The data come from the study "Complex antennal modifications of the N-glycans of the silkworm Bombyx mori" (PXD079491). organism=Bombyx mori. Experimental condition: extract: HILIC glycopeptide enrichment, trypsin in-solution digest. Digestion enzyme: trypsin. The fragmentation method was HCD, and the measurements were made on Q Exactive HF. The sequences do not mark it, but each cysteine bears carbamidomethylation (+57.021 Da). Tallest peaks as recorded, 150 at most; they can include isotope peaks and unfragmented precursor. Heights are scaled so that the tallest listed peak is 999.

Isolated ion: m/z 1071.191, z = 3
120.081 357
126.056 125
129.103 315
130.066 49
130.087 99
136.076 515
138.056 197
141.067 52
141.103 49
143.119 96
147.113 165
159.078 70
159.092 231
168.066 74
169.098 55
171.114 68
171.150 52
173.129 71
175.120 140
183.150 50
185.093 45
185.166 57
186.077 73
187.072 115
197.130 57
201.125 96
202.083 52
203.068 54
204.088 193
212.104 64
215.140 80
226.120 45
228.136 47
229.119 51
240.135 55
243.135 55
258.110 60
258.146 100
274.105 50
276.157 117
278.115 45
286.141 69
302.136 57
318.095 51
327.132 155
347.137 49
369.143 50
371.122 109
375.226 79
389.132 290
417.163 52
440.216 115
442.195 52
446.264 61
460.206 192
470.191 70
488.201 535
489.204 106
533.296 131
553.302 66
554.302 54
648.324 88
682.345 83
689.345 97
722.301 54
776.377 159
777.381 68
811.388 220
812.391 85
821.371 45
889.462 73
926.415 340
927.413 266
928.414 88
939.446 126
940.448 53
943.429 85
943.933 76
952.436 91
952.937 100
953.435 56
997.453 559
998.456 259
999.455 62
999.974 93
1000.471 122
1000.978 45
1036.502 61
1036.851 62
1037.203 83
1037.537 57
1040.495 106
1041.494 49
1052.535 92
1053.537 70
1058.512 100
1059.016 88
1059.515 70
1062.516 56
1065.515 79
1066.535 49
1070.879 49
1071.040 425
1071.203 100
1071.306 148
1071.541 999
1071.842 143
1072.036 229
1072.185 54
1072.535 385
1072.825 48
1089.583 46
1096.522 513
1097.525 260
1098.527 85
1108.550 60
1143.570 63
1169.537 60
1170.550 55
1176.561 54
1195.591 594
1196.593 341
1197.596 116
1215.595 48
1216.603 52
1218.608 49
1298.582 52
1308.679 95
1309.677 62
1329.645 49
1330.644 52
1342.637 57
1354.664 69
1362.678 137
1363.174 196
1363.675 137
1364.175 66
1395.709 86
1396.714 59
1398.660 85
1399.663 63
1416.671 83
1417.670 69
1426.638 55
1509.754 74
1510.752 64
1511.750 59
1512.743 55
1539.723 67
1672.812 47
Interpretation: ELWVGYSFLMHTAGADASGQ(deam)SLISPGSCLR, favoured; or ELWVGYSFLMHTAGADASGQSLISPGSCLR via the M+1 peak, outside chance
Observed mass: 3210.551 Da
Labelled peaks, taking the likeliest candidate: {"120.081": "Imm-F", "136.076": "Imm-Y", "159.092": "Imm-W", "175.120": "y1", "215.140": "a2", "243.135": "b2", "258.110": "int(ADA)", "274.105": "int(DAS)", "689.345": "y6", "776.377": "y7", "777.381": "y7 isotope", "889.462": "y8", "1089.583": "y10", "1342.637": "y26 2+", "1362.678": "y13", "1363.675": "y13 isotope"}